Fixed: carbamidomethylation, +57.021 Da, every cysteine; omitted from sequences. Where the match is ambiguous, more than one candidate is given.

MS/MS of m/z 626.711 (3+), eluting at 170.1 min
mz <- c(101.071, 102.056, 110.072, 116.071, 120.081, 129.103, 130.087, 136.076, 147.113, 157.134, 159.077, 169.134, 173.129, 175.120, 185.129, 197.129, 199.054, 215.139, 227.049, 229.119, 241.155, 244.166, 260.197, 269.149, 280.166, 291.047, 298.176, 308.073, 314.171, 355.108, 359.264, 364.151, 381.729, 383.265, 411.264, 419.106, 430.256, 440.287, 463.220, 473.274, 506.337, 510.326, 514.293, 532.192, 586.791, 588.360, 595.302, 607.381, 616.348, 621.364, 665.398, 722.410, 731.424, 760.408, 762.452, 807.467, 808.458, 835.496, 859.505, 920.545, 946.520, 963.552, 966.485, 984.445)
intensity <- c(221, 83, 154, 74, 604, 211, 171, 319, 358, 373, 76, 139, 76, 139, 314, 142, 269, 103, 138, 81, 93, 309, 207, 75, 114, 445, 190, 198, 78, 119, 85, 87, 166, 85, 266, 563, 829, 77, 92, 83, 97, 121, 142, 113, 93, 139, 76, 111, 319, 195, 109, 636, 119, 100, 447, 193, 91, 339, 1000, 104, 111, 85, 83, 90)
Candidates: {"ALEPVPSIIVPPGPAPVPK": "99%"}
Matched intensity: 41%
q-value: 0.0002
Source protein: TBC1 domain family member 10A (TBC1D10A, A0A8V0X4R4)
Protein positions: 420-438
Protein's organism: Gallus gallus
Order not shown by the fragments: A1-L2, P4-I8, G13-A15, P16-V17
Peak assignments: 859.505 (y9), 430.256 (y9 2+), 762.452 (y8), 157.134 (a2), 147.113 (y1), 185.129 (b2), 244.166 (y2), 129.103 (y1-H2O), 807.467 (b8), 298.176 (int(PSI)), 130.087 (y1-NH3), 381.729 (y8 2+), 510.326 (int(PSIIV)), 280.166 (int(PSI-H2O)), 607.381 (int(PVPSII)), 665.398 (y7), 920.545 (b9), 102.056 (imm. E), 314.171 (b3), 440.287 (y4)

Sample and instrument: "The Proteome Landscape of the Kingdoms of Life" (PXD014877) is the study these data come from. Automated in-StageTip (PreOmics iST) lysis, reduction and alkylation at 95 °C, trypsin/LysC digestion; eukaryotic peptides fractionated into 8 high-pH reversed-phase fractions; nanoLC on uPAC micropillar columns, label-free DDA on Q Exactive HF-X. The protease here was trypsin. Fragmentation by HCD.